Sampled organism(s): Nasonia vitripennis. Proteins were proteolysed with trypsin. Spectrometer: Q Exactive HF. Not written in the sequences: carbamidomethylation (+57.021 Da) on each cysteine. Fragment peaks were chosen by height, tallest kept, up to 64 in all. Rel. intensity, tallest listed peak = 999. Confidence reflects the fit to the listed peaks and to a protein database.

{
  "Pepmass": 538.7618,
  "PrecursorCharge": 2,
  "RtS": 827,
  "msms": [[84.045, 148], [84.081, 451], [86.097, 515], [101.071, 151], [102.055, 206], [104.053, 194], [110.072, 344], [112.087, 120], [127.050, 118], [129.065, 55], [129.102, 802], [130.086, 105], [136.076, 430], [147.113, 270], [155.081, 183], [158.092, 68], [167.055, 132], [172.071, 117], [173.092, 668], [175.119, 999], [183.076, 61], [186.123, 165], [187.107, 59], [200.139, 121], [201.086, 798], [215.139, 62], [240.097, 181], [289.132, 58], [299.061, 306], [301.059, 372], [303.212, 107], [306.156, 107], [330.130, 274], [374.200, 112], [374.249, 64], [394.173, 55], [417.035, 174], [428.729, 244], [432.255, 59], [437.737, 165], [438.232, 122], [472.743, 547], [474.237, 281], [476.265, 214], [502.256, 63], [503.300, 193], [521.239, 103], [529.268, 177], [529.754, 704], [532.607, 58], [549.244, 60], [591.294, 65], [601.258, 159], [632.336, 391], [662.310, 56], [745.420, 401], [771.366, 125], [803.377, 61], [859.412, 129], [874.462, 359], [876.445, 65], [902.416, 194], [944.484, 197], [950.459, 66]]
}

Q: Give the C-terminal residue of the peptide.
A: Arginine, written R.

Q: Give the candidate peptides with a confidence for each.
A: EAERDAVMR 0.99

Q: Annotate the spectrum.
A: {"y1": 175.119, "y2": 306.156, "y4": 476.265, "y5": 591.294, "y6++": 374.200, "y7": 876.445, "y8++": 474.237, "b2": 201.086, "b3": 330.130, "b5": 601.258, "b7": 771.366, "b8": 902.416, "y1-NH3": 158.092, "y2-NH3": 289.132, "y7-NH3": 859.412, "b2-H2O": 183.076, "a1": 102.055, "a2": 173.092, "precursor-H2O++": 529.754, "immonium E-H2O": 84.045, "immonium M": 104.053, "immonium R-NH3": 112.087}
Further peaks fit a co-eluting peptide: AEELEEAKR [z=2] - y2 303.212, y3 374.249, y5 632.336, y6 745.420, y7 874.462